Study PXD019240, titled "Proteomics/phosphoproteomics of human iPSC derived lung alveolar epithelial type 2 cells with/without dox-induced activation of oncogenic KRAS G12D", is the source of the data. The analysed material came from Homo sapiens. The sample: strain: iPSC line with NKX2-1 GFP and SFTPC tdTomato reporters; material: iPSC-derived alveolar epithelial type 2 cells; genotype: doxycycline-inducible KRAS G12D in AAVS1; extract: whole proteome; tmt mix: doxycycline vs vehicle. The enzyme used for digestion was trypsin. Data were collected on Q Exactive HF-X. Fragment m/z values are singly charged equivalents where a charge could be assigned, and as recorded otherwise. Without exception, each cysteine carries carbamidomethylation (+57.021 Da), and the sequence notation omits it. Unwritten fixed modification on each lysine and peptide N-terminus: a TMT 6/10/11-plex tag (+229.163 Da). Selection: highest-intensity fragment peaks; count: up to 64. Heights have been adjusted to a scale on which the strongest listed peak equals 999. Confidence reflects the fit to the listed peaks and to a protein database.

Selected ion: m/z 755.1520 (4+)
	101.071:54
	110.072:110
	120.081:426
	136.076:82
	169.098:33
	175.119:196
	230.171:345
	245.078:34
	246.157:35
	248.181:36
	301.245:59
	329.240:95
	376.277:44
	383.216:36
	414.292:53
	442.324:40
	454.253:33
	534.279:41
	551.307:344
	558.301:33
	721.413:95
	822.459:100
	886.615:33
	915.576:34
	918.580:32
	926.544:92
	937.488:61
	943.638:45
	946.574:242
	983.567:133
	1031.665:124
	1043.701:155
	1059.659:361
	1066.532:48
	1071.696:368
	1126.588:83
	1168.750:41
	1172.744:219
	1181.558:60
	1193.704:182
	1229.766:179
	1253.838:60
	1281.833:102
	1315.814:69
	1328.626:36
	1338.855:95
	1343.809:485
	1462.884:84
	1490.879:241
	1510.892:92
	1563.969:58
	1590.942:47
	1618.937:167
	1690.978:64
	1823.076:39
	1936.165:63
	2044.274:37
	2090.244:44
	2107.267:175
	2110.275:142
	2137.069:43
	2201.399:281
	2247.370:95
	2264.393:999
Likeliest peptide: SSKGQIIGNFQAFDEDTGLPAHAR
How sure: 0.99
Monoisotopic mass: 3016.5772 Da; Precursor error: +0.6 ppm; Explained intensity: 52%; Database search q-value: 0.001; Protein match: Desmoglein-2 (DSG2, Q14126); Protein positions: 404-427
Peaks accounted for: 101.071 [Imm-Q]; 110.072 [Imm-H]; 120.081 [Imm-F]; 169.098 [PA internal]; 175.119 [y1]; 230.171 [cleaved tag]; 245.078 [DE internal]; 246.157 [y2]; 383.216 [y3]; 454.253 [y4]; 534.279 [y5-NH3]; 551.307 [y5]; 721.413 [y7]; 822.459 [y8]; 918.580 [a5]; 937.488 [y9]; 946.574 [b5]; 1031.665 [a6]; 1059.659 [b6]; 1066.532 [y10]; 1172.744 [b7]; 1181.558 [y11]; 1229.766 [b8]; 1315.814 [a9]; 1328.626 [y12]; 1343.809 [b9]; 1462.884 [a10]; 1490.879 [b10]; 1590.942 [a11]; 1618.937 [b11]